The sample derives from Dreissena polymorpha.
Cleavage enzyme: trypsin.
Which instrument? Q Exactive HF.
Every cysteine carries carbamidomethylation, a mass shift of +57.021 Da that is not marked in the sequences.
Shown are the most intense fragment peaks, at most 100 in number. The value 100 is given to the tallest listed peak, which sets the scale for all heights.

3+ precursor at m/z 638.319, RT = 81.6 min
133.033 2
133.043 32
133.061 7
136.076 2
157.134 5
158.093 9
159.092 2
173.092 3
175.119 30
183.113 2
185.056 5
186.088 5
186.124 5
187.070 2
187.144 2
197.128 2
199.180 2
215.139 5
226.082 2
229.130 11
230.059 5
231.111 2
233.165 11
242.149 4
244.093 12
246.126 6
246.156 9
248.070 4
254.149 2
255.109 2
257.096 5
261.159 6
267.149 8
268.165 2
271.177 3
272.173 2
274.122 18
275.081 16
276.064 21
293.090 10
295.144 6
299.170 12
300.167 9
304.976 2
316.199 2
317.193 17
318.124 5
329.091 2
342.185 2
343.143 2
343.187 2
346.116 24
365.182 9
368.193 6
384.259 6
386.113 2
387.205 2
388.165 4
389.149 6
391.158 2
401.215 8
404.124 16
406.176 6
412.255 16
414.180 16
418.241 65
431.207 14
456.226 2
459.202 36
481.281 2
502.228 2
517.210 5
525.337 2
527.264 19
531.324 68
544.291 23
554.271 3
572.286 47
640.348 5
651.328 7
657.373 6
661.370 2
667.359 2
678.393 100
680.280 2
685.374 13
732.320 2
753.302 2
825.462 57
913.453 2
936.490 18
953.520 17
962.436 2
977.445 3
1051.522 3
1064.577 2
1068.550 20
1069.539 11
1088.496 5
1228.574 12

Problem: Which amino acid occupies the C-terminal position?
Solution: Arginine [R].

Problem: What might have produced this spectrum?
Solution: LCGGALLCDQFFITAAR 99%

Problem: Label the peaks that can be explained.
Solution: 133.043 (Imm-C(cam)), 158.093 (y1-NH3), 173.092 (int TA), 175.119 (y1), 186.088 (int GGA), 187.144 (int IT-CO), 197.128 (int IT-H2O), 215.139 (int IT), 229.130 (y2-NH3), 233.165 (int FI-CO), 242.149 (int GAL), 244.093 (int DQ), 246.126 (a2), 246.156 (y2), 248.070 (int CD-CO), 261.159 (int FI), 267.149 (int FF-CO), 274.122 (b2), 275.081 (int CGG), 276.064 (int CD), 295.144 (int FF), 299.170 (int GGAL), 300.167 (y3-NH3), 317.193 (y3), 346.116 (int CGGA), 387.205 (int LLC), 388.165 (b4), 389.149 (int LCD), 401.215 (y4-NH3), 404.124 (int CDQ), 418.241 (y4), 431.207 (a5), 459.202 (b5), 517.210 (int LCDQ), 531.324 (y5), 544.291 (a6), 554.271 (b6-H2O), 572.286 (b6), 657.373 (a7), 661.370 (y6-NH3), 667.359 (b7-H2O), 678.393 (y6), 685.374 (b7), 825.462 (y7), 936.490 (y8-NH3), 953.520 (y8), 1051.522 (y9-NH3), 1068.550 (y9), 1228.574 (y10)

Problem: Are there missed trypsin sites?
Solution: No missed cleavages.

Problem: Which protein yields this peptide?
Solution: C3/C5 convertase (DPMN_146188, A0A9D4F7F5), residues 556 to 572; number of other genes with the same peptide: 2.

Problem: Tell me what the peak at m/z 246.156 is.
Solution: That's y2 at m/z 246.156, in other words the last 2 residues (AR), charge 1+.